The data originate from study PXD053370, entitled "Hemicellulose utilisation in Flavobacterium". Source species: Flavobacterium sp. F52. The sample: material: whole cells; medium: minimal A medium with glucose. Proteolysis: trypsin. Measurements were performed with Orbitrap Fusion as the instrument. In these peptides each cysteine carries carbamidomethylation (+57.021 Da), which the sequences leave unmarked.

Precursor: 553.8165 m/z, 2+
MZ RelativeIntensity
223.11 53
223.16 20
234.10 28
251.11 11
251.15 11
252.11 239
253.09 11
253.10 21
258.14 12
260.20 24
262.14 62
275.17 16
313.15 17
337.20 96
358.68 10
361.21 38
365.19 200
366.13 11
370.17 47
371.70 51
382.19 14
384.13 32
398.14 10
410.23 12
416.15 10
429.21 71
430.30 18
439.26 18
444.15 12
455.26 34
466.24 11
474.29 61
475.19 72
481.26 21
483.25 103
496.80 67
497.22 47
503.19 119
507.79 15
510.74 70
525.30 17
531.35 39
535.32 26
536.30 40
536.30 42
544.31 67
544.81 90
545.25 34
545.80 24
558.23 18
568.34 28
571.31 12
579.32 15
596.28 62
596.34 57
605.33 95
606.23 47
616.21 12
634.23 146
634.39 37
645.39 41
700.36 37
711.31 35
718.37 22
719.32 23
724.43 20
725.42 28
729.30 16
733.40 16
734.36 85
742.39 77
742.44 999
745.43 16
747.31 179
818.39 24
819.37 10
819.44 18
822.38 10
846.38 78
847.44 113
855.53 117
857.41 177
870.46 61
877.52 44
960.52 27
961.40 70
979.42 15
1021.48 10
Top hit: GGHIPNTGIIK
Posterior probability: 99%
Modified residues: none
Order not shown by the fragments: none
Identified fragments: [(260.20, "y(2)"), (430.30, "y(4)"), (531.35, "y(5)"), (645.39, "y(6)"), (742.44, "y(7)"), (855.53, "y(8)"), (496.80, "y(9)²⁺"), (525.30, "y(10)²⁺"), (252.11, "b(3)"), (365.19, "b(4)"), (734.36, "b(8)"), (847.44, "b(9)"), (960.52, "b(10)"), (724.43, "y(7)-H2O"), (725.42, "y(7)-NH3"), (234.10, "b(3)-H2O"), (358.68, "b(8)-H2O²⁺"), (337.20, "a(4)"), (819.44, "a(9)"), (544.81, "p-H2O²⁺"), (251.15, "internal-HI"), (370.17, "internal-PNTG"), (483.25, "internal-PNTGI"), (596.34, "internal-PNTGII")]
Another precursor seems to contribute: SYDHMLVDK (2+), giving y(2) 262.14, y(3) 361.21, b(3) 366.13, y(4) 474.29, b(4) 503.19, y(5) 605.33, b(5) 634.23, y(6) 742.39, b(6) 747.31, b(7) 846.38, y(7) 857.41, b(8) 961.40